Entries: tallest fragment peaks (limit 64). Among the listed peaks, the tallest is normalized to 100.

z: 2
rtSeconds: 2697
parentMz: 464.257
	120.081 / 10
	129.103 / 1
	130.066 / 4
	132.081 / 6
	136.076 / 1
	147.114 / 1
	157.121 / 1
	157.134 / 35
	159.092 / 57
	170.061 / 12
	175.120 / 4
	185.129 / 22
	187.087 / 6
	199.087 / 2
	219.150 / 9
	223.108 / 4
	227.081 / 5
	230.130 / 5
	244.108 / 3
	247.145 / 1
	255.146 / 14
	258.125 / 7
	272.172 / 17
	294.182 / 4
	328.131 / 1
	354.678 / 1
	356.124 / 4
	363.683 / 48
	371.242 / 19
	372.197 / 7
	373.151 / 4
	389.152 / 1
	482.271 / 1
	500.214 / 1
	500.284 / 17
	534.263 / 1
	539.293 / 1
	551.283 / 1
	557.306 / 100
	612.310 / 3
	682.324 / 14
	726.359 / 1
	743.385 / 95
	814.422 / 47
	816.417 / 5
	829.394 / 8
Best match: IAWGEVPR
How sure: 0.99
Modified residues: none
Monoisotopic mass: 926.4974 Da
From protein: Interleukin-27 receptor subunit alpha (IL27RA, Q6UWB1)
Residues: 435-442
Species: Homo sapiens
Neutral mass: 926.499 Da
Residues the ladder does not order: none
Ion assignments:
175.120,y_1
272.172,y_2
371.242,y_3
500.284,y_4
557.306,y_5
743.385,y_6
372.197,y_6++
814.422,y_7
185.129,b_2
255.146,y_2-NH3
482.271,y_4-H2O
539.293,y_5-H2O
726.359,y_6-NH3
363.683,y_6-NH3++
157.134,a_2
230.130,internal AW-CO
244.108,internal WG
258.125,internal AW
373.151,internal WGE
159.092,Imm-W

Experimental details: The sample material stems from Homo sapiens. Note that fragmentation was by HCD.